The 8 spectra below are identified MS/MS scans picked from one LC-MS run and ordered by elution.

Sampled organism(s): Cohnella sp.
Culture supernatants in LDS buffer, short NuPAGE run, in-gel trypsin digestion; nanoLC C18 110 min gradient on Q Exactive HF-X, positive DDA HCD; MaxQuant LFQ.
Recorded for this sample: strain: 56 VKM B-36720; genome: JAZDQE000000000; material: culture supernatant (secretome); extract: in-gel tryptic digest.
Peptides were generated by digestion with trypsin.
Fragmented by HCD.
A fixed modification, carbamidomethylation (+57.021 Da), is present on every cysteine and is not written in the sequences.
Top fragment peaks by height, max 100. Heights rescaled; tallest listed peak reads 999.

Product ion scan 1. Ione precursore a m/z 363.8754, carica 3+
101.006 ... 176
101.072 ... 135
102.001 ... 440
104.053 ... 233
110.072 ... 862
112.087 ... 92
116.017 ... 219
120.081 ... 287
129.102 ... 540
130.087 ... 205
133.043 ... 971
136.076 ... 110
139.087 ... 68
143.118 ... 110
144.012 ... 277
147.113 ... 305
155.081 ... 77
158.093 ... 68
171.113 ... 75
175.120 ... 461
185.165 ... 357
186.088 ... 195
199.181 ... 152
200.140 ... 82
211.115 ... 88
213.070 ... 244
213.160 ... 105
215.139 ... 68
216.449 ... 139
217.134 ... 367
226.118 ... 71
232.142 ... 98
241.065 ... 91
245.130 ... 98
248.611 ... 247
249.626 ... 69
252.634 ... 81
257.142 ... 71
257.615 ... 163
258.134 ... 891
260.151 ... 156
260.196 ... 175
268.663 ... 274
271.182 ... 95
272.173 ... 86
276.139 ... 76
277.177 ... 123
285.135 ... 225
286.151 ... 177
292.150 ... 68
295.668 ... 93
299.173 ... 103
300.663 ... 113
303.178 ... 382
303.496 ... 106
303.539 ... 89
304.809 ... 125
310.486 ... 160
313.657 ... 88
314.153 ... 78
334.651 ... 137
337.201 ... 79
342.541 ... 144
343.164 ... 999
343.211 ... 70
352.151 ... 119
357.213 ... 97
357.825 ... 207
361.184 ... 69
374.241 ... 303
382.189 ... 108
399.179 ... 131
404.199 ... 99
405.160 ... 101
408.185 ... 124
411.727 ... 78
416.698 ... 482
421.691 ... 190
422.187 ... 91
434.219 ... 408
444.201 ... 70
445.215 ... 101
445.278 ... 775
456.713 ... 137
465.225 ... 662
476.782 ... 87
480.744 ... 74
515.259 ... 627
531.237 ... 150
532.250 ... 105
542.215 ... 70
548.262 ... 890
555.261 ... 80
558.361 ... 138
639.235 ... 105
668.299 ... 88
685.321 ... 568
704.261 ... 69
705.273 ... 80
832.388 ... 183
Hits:
- M(ox)KQQLANLK	0.90
Modified residues: oxidation on M1; Share of listed intensity explained: 16%; Cleavages seen: 7 of 8
Identified fragments: 147.11 -> y1; 260.20 -> y2; 374.24 -> y3; 445.28 -> y4; 558.36 -> y5; 276.14 -> b2; 404.20 -> b3; 532.25 -> b4; 129.10 -> y1-H2O; 130.09 -> y1-NH3; 357.21 -> y3-NH3; 342.54 -> precursor-CH4SO(3+); 101.07 -> immonium Q; 104.05 -> immonium M

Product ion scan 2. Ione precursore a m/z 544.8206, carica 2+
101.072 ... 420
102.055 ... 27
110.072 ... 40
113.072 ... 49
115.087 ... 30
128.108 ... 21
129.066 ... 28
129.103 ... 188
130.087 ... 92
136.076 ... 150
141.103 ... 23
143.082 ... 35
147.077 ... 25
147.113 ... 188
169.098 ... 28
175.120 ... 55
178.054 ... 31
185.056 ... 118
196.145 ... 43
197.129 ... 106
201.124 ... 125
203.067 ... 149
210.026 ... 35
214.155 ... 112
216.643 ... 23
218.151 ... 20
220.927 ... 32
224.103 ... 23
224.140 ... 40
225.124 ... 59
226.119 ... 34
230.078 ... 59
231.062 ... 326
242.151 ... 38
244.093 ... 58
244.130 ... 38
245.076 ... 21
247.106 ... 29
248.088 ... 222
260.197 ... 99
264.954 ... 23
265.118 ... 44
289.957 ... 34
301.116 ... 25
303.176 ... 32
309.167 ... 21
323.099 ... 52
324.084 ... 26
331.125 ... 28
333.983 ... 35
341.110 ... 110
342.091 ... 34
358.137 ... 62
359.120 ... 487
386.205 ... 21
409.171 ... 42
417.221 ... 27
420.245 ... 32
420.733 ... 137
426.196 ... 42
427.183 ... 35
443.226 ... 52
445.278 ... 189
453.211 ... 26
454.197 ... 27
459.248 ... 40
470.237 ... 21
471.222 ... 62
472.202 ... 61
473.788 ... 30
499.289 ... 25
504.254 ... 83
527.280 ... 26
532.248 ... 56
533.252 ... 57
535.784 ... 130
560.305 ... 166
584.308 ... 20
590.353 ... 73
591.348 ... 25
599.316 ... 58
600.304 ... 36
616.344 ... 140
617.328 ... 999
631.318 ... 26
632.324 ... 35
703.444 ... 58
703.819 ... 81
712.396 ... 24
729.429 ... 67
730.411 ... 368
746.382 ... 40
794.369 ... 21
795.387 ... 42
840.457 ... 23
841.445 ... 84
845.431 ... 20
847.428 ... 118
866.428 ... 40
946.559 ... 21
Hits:
- AADKLGLTTAK	0.90
Modified residues: none; Share of listed intensity explained: 11%; Cleavages seen: 6 of 10
Identified fragments: 147.11 -> y1; 218.15 -> y2; 420.25 -> y4; 590.35 -> y6; 946.56 -> y9; 473.79 -> y9(2+); 143.08 -> b2; 386.21 -> b4; 499.29 -> b5; 129.10 -> y1-H2O; 130.09 -> y1-NH3; 201.12 -> y2-NH3; 115.09 -> a2

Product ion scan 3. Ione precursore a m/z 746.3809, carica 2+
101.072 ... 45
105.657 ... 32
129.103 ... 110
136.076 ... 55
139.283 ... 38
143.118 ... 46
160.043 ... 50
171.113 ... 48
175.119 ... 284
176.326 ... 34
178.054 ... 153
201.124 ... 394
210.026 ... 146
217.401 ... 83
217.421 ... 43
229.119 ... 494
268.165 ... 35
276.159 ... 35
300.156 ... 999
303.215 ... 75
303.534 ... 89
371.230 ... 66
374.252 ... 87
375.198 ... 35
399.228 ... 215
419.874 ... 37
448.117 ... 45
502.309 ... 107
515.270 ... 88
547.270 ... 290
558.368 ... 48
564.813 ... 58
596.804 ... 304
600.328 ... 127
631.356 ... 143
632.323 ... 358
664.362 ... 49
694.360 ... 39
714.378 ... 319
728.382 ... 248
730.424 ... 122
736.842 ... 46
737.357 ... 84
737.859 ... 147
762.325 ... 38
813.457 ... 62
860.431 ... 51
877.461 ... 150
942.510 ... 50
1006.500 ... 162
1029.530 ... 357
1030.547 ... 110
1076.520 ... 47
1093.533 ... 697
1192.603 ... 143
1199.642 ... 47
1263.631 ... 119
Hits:
- DIAVSEM(ox)VEQAKR	0.99
Modified residues: oxidation on M7; Share of listed intensity explained: 78%; Cleavages seen: 11 of 12
Identified fragments: 175.12 -> y1; 303.22 -> y2; 374.25 -> y3; 502.31 -> y4; 631.36 -> y5; 730.42 -> y6; 877.46 -> y7; 1006.50 -> y8; 1093.53 -> y9; 547.27 -> y9(2+); 1192.60 -> y10; 596.80 -> y10(2+); 1263.63 -> y11; 632.32 -> y11(2+); 229.12 -> b2; 300.16 -> b3; 399.23 -> b4; 813.46 -> y7-CH4SO; 860.43 -> y7-NH3; 1029.53 -> y9-CH4SO; 515.27 -> y9-CH4SO(2+); 1199.64 -> y11-CH4SO; 600.33 -> y11-CH4SO(2+); 201.12 -> a2; 371.23 -> a4; 714.38 -> precursor-CH4SO(2+); 737.86 -> precursor-NH3(2+); 143.12 -> internal AV-CO; 171.11 -> internal AV; 101.07 -> immonium Q

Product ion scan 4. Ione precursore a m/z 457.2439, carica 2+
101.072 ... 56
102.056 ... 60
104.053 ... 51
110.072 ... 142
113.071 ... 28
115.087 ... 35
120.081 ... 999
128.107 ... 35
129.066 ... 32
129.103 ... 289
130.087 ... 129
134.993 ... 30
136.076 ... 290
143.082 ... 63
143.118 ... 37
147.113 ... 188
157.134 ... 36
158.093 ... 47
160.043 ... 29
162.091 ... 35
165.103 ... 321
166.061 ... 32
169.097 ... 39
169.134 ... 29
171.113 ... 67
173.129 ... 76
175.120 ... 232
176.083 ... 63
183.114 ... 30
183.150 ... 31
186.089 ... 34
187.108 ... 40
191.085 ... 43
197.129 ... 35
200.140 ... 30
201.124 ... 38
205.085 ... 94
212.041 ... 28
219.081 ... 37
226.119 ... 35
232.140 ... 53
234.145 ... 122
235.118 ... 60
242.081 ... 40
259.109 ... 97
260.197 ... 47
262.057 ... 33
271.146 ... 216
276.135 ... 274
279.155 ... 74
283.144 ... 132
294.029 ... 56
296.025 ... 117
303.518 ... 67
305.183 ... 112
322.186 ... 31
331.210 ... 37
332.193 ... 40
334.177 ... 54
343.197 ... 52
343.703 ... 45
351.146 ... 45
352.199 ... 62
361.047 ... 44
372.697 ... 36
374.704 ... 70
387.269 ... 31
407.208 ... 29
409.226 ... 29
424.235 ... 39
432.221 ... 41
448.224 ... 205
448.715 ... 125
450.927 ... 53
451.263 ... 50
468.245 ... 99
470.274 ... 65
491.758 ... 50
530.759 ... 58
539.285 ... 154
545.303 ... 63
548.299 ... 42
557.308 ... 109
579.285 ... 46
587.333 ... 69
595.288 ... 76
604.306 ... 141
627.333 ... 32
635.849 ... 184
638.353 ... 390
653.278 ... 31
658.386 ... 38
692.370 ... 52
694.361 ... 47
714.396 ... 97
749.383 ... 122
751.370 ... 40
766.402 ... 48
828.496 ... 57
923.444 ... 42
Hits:
- FQVAYASK	0.99
Modified residues: none; Share of listed intensity explained: 40%; Cleavages seen: 6 of 7
Identified fragments: 147.11 -> y1; 234.15 -> y2; 305.18 -> y3; 468.25 -> y4; 539.29 -> y5; 638.35 -> y6; 276.14 -> b2; 129.10 -> y1-H2O; 130.09 -> y1-NH3; 749.38 -> y7-NH3; 374.70 -> y7-H2O(2+); 259.11 -> b2-NH3; 334.18 -> internal VAY; 101.07 -> immonium Q; 120.08 -> immonium F; 136.08 -> immonium Y

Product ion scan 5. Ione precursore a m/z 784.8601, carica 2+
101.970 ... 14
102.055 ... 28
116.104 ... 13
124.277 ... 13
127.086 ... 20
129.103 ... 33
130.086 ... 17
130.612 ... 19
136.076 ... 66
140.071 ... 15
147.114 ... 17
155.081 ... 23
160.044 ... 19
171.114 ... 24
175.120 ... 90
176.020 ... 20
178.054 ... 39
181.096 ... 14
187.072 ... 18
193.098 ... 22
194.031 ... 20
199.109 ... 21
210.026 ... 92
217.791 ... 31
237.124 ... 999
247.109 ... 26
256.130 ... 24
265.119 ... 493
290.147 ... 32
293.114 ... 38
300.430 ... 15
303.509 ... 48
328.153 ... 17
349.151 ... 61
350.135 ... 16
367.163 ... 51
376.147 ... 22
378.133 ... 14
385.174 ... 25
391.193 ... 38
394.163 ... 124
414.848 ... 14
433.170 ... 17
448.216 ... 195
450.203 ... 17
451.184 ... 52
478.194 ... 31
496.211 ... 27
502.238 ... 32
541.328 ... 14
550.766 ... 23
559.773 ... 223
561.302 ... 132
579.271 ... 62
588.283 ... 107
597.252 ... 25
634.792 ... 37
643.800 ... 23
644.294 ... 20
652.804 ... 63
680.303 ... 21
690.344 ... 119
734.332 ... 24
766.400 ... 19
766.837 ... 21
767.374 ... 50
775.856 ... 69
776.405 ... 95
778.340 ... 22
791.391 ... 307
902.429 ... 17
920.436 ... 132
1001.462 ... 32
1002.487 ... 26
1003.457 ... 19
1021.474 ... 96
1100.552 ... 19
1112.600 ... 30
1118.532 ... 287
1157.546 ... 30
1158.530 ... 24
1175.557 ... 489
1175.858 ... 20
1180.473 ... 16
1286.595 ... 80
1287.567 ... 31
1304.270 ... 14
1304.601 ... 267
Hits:
- TYEGPTETELGTDR	0.99
Modified residues: none; Share of listed intensity explained: 81%; Cleavages seen: 13 of 13
Identified fragments: 175.12 -> y1; 290.15 -> y2; 391.19 -> y3; 448.22 -> y4; 561.30 -> y5; 690.34 -> y6; 791.39 -> y7; 920.44 -> y8; 1021.47 -> y9; 1118.53 -> y10; 559.77 -> y10(2+); 1175.56 -> y11; 588.28 -> y11(2+); 1304.60 -> y12; 652.80 -> y12(2+); 734.33 -> y13(2+); 265.12 -> b2; 394.16 -> b3; 451.18 -> b4; 902.43 -> y8-H2O; 502.24 -> y9-H2O(2+); 550.77 -> y10-H2O(2+); 1157.55 -> y11-H2O; 1158.53 -> y11-NH3; 1286.60 -> y12-H2O; 1287.57 -> y12-NH3; 643.80 -> y12-H2O(2+); 644.29 -> y12-NH3(2+); 247.11 -> b2-H2O; 376.15 -> b3-H2O; 433.17 -> b4-H2O; 237.12 -> a2; 775.86 -> precursor-H2O(2+); 127.09 -> internal GP-CO; 155.08 -> internal GP; 171.11 -> internal LG; 181.10 -> internal PT-H2O; 187.07 -> internal EG; 199.11 -> internal PT; 256.13 -> internal GPT; 293.11 -> internal YE; 328.15 -> internal PTE; 350.14 -> internal YEG; 385.17 -> internal EGPT; 102.06 -> immonium E; 136.08 -> immonium Y

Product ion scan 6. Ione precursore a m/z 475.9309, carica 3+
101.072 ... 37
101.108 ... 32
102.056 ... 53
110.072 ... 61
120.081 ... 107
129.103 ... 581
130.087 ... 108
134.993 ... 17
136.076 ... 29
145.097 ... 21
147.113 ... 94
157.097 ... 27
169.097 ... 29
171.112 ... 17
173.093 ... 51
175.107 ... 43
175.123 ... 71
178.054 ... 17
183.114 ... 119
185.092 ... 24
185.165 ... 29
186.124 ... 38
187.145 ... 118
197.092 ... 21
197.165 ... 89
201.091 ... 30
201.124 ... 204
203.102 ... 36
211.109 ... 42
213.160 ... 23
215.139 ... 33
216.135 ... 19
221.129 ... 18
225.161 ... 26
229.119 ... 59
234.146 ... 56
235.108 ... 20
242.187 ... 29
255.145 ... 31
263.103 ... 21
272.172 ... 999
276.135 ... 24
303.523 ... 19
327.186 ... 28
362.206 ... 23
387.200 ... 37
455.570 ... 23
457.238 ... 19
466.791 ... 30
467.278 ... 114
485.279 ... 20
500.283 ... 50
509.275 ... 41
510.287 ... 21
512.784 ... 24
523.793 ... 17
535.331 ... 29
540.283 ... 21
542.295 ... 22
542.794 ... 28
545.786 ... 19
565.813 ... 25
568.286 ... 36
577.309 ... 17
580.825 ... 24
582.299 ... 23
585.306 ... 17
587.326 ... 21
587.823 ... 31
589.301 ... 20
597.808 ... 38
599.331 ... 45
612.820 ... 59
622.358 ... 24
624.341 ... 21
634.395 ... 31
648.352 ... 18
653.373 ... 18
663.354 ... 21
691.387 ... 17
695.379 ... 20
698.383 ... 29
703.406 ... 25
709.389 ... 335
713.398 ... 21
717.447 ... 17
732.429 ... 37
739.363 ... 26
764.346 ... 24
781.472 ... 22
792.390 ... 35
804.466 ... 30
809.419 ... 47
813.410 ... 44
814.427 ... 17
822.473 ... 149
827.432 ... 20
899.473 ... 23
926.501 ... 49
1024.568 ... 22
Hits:
- EVLGKDANVIDPR	0.99
Modified residues: none; Share of listed intensity explained: 32%; Cleavages seen: 8 of 12
Identified fragments: 272.17 -> y2; 387.20 -> y3; 500.28 -> y4; 713.40 -> y6; 899.47 -> y8; 542.79 -> y10(2+); 599.33 -> y11(2+); 229.12 -> b2; 827.43 -> b8; 926.50 -> b9; 255.15 -> y2-NH3; 211.11 -> b2-H2O; 510.29 -> b5-NH3; 624.34 -> b6-H2O; 695.38 -> b7-H2O; 809.42 -> b8-H2O; 102.06 -> a1; 201.12 -> a2; 101.11 -> immonium K

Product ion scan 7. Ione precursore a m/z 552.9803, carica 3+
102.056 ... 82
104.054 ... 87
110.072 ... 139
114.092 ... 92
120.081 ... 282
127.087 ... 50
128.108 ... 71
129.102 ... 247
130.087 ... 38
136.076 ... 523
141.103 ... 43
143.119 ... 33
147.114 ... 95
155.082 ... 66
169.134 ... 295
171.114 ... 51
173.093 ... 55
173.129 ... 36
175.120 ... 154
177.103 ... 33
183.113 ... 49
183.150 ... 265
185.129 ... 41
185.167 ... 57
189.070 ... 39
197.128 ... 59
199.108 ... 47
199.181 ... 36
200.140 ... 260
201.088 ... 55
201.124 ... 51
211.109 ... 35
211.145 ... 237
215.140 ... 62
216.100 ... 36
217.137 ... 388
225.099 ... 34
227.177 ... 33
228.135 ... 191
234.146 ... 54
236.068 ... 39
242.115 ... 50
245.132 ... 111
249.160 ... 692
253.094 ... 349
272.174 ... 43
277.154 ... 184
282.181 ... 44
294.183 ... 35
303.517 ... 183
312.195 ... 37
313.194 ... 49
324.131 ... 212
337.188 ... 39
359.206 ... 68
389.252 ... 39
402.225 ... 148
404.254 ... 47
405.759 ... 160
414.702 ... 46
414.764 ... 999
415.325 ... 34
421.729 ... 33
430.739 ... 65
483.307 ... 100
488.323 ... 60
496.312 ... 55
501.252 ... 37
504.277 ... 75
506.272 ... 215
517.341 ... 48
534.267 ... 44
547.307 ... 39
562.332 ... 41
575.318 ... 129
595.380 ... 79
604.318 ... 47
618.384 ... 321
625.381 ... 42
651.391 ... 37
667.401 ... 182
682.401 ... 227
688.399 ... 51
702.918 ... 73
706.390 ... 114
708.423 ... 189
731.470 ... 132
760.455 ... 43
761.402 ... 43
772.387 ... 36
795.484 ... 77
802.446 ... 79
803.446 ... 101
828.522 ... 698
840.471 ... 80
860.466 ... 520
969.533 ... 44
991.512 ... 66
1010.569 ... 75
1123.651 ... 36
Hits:
- DHAPLLNTLGHSLLR	0.99
Modified residues: none; Share of listed intensity explained: 17%; Cleavages seen: 10 of 14
Identified fragments: 175.12 -> y1; 488.32 -> y4; 625.38 -> y5; 313.19 -> y5(2+); 682.40 -> y6; 795.48 -> y7; 1010.57 -> y9; 1123.65 -> y10; 562.33 -> y10(2+); 667.40 -> y12(2+); 702.92 -> y13(2+); 253.09 -> b2; 324.13 -> b3; 534.27 -> b5; 761.40 -> b7; 225.10 -> a2; 506.27 -> a5; 547.31 -> precursor-NH3(3+); 110.07 -> immonium H

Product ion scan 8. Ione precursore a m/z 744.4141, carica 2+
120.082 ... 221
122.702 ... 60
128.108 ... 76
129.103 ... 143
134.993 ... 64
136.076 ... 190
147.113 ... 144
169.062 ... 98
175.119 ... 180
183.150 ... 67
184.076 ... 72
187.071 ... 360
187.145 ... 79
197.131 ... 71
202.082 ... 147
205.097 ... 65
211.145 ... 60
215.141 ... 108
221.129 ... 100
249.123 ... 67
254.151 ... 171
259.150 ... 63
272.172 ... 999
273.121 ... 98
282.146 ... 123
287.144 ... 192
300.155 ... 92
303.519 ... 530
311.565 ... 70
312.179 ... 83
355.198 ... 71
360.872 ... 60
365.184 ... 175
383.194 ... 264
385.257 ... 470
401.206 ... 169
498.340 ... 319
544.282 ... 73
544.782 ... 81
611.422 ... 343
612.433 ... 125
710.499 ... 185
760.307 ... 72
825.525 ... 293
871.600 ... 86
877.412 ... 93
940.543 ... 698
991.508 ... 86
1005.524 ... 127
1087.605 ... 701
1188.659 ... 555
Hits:
- EGLTFDDVLLIPR	0.99
Modified residues: none; Share of listed intensity explained: 68%; Cleavages seen: 11 of 12
Identified fragments: 175.12 -> y1; 272.17 -> y2; 385.26 -> y3; 498.34 -> y4; 611.42 -> y5; 710.50 -> y6; 825.53 -> y7; 940.54 -> y8; 1087.61 -> y9; 1188.66 -> y10; 187.07 -> b2; 300.16 -> b3; 401.21 -> b4; 169.06 -> b2-H2O; 282.15 -> b3-H2O; 383.19 -> b4-H2O; 760.31 -> b7-H2O; 183.15 -> internal IP-CO; 187.15 -> internal LT-CO; 197.13 -> internal LT-H2O; 211.15 -> internal IP; 215.14 -> internal LT; 221.13 -> internal TF-CO; 249.12 -> internal TF; 120.08 -> immonium F